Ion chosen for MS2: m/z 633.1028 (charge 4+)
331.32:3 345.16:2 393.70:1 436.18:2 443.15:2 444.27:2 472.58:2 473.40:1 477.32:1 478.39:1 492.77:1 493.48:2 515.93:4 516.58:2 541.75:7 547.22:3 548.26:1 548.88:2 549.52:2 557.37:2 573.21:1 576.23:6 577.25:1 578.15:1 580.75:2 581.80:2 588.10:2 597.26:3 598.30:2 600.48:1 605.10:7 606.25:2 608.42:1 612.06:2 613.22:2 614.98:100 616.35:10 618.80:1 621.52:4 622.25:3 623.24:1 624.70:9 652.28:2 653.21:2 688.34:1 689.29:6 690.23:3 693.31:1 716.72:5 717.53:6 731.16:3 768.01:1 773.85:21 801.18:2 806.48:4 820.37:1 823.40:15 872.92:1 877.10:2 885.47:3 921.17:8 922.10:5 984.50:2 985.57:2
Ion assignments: 716.72 y12^2, 823.40 y14^2 +VI, 921.17 y16^2 +PV, 576.23 b5, 689.29 b6 +I, 885.47 b8 +PV, 614.98 b16^3, 773.85 y20^3 or y13^2, 577.25 b5 isotope, 690.23 b6 isotope
Likeliest peptide: LPEHVIPVVIEETEKKDEPSLK
Estimated probability: 0.99
Close rivals: nothing close
Molecular formula: C114H189N27O37
Theoretical neutral mass: 2528.3738 Da
Intensity explained: 55%
Cleavages seen: 5 of 21
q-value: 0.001
Neutral mass: 2528.382 Da

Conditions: The study's record names Caenorhabditis elegans and Homo sapiens. Sample conditions: material: whole worms; extract: anti-HA immunoprecipitate; method: Orbitrap Fusion, CID ion trap. Digestion enzyme: trypsin. Spectra were acquired by CID fragmentation. Fragment m/z values are accurate only to about 0.5.